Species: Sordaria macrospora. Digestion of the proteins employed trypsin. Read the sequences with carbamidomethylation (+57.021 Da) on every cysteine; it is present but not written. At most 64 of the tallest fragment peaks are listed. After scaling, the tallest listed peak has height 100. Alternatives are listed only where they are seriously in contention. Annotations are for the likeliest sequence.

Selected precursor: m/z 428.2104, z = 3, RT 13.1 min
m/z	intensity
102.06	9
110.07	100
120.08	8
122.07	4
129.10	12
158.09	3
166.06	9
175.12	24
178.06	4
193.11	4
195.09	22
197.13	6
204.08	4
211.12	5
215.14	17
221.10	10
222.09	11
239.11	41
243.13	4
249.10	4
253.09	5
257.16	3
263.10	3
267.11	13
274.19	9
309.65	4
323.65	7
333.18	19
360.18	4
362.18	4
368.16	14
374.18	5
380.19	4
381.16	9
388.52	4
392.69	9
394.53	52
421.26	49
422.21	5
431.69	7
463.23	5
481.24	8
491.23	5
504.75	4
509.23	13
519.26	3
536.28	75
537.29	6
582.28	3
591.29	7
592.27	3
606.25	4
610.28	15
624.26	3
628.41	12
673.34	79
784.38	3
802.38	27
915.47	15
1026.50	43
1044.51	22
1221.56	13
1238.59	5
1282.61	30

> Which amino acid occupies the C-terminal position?
The residue is arginine (R).

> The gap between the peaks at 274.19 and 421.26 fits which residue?
With a residue mass of 147.07, phenylalanine (F) matches the gap of 147.07.

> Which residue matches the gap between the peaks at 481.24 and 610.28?
The match is glutamate (E): gap 129.04, residue mass 129.04.

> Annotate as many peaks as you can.
imm(E) = 102.06, imm(H) = 110.07, imm(F) = 120.08, y1-NH3 = 158.09, y1 = 175.12, a2 = 211.12, internal EL-CO = 215.14, b2-H2O = 221.10, b2 = 239.11, internal EL = 243.13, internal HE-H2O = 249.10, internal HD = 253.09, y2-NH3 = 257.16, internal DF = 263.10, internal HE = 267.11, y2 = 274.19, internal HEL-H2O = 362.18, b3 = 368.16, b6 2+ = 374.18, internal HEL = 380.19, y6-H2O 2+ = 392.69, y9 3+ = 394.53, y3 = 421.26, p-H2O 3+ = 422.21, b7 2+ = 431.69, b4-H2O = 463.23, b4 = 481.24, internal HELE = 509.23, y4-NH3 = 519.26, y4 = 536.28, y9-H2O 2+ = 582.28, y9 2+ = 591.29, b5-H2O = 592.27, b5 = 610.28, y5 = 673.34, y6-H2O = 784.38, y6 = 802.38, y7 = 915.47, y8-H2O = 1026.50, y8 = 1044.51, p = 1282.61

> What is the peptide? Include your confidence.
THELEHDFVR
Probability: 0.99